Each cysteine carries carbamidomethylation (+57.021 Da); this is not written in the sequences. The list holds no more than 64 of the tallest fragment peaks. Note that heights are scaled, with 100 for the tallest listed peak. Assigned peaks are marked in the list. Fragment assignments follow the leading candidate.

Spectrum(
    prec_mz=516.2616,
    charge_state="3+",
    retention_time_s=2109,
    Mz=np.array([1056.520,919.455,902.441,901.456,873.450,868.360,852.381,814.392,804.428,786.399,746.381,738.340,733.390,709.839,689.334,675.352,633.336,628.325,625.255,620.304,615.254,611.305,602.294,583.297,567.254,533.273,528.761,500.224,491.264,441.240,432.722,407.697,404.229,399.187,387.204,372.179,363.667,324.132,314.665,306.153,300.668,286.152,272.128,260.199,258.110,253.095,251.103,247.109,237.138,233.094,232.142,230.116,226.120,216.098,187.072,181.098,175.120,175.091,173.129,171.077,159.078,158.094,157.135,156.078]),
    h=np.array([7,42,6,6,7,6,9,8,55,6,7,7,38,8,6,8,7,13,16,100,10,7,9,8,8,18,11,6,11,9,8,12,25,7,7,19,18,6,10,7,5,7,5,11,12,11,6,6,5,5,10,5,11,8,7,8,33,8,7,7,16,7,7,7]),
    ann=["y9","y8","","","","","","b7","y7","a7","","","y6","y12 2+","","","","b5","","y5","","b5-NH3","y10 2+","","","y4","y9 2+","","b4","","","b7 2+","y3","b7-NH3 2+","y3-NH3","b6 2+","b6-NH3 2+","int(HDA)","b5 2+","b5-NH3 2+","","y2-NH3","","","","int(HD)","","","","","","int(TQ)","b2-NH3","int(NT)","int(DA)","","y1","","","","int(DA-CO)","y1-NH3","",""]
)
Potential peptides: {"KNTFHDAISETQR": 0.99}
Elemental formula: C65H103N21O23; Error: +6.1 ppm; Matched intensity: 69%; From protein: Egg-specific protein (693022, Q17219); Protein positions: 170-182; Measured neutral mass: 1545.763 Da; Order taken from the database: N2-T3, T11-Q12

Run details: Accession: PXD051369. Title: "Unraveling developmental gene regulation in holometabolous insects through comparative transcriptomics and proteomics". Organism(s): Bombyx mori. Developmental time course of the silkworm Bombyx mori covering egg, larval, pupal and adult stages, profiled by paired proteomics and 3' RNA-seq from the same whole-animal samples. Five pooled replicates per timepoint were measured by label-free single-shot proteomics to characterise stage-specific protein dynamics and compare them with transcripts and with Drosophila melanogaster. Protease for the digest: trypsin. The instrument was Orbitrap Exploris 480, and the fragmentation method was HCD.